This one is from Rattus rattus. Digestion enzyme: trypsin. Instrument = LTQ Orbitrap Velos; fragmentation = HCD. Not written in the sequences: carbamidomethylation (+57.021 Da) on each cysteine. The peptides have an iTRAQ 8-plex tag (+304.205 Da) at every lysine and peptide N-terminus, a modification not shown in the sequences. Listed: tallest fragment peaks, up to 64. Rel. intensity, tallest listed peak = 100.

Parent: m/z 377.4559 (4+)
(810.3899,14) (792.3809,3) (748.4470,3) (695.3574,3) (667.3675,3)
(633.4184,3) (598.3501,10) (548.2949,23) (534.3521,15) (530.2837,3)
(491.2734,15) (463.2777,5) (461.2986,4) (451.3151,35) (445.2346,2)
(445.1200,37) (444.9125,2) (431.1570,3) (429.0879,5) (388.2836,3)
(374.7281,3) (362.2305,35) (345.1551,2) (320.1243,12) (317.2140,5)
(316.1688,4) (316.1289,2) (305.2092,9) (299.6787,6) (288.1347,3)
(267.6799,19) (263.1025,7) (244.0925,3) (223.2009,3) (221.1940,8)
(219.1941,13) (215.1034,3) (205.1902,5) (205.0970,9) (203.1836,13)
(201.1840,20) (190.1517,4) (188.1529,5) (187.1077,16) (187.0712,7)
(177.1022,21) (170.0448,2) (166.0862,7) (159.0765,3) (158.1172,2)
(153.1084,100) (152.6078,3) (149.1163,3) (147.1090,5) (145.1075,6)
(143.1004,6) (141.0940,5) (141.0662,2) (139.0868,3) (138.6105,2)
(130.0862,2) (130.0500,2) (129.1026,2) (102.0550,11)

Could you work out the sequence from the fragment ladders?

The precursor at m/z 377.4559, charge 4+, has a neutral mass of 1505.794 Da.

Take a proton (1.007) as the start and read the b series from the N-terminus:
b1 362.2305: +361.2232 = G with the terminal +304.21
b2 491.2734: +129.0429 = E
b3 548.2949: +57.0215 = G
b4 695.3574: +147.0625 = F
b5 810.3899: +115.0325 = D
Last b -> MH+ - H2O (whole peptide): 678.40 = an unassigned stretch

Result: GEGFD<678.40>, incomplete where a mass is shown.

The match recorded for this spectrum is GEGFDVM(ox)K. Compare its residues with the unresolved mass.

- VM(ox)K(itraq8): calculated 678.404, observed 678.40
Peptide mass: 1505.801 Da (calculated).

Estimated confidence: near certain, 99%
Fragment ions: imm(E) at 102.0550, y2-CH4SO++ at 267.6799, y2++ at 299.6787, cleaved tag at 305.2092, int(GFD) at 320.1243, b1 at 362.2305, y1 at 451.3151, a2 at 463.2777, b2 at 491.2734, b3-H2O at 530.2837, y2-CH4SO at 534.3521, b3 at 548.2949, y2 at 598.3501, y3-CH4SO at 633.4184, a4 at 667.3675, b4 at 695.3574, y4-CH4SO at 748.4470, b5-H2O at 792.3809, b5 at 810.3899